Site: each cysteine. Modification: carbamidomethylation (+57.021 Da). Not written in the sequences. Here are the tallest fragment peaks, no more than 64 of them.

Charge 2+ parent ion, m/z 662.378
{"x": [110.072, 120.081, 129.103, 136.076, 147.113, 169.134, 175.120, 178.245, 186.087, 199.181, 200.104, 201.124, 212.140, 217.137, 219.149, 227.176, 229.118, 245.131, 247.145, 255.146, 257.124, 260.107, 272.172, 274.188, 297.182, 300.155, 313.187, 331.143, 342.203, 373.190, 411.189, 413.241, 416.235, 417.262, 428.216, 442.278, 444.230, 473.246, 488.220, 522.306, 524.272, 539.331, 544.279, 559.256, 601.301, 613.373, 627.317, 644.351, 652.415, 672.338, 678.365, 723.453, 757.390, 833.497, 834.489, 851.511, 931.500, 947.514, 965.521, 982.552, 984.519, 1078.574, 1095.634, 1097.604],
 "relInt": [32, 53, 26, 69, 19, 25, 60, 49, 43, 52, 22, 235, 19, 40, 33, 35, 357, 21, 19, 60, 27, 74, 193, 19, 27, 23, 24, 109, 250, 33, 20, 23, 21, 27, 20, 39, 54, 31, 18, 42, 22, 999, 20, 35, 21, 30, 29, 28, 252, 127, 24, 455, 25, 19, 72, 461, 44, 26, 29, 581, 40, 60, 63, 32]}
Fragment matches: 175.120 (y1), 199.181 (LI-CO internal), 200.104 (QA internal), 201.124 (a2), 217.137 (IM-CO internal), 227.176 (LI internal), 229.118 (b2), 245.131 (IM internal), 255.146 (y2-NH3), 260.107 (MQ internal), 272.172 (y2), 313.187 (QAI internal), 331.143 (MQA internal), 342.203 (b3), 373.190 (IMQ internal), 442.278 (y4), 444.230 (IMQA internal), 473.246 (b4), 522.306 (y5-NH3), 539.331 (y5), 601.301 (b5), 652.415 (y6), 672.338 (b6), 723.453 (y7), 834.489 (y8-NH3), 851.511 (y8), 965.521 (y9-NH3), 982.552 (y9), 1095.634 (y10)
Interpretation: DLIMQAIPGIPR, 99%
PTMs: none | Molecular formula: C59H102N16O16S | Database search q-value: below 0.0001 | Measured neutral mass: 1322.741 Da | Stretches of unproven order: D1-L2, G9-I10

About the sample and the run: In terms of species, the sample is from Moorella thermoacetica ATCC 39073. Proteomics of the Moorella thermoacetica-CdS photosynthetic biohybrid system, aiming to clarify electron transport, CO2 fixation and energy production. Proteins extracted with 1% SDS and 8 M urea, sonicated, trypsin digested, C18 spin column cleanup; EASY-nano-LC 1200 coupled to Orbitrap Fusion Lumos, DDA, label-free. Conditions of this sample: strain: ATCC 39073. Proteolysis: trypsin. Acquisition details: instrument Orbitrap Fusion Lumos, fragmentation HCD.